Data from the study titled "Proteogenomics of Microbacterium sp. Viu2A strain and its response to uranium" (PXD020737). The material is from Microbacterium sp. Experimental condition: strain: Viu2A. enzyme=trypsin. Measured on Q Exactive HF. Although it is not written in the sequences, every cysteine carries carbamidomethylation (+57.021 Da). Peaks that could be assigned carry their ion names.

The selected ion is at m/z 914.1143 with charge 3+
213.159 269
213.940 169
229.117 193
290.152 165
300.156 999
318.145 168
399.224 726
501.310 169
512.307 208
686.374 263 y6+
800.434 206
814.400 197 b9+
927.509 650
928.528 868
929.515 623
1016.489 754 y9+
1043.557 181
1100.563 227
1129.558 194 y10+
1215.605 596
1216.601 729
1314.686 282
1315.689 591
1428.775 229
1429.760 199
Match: VALESGADAIYPGYGFLSENPELAEK
Match confidence: 60%
Competing matches: none found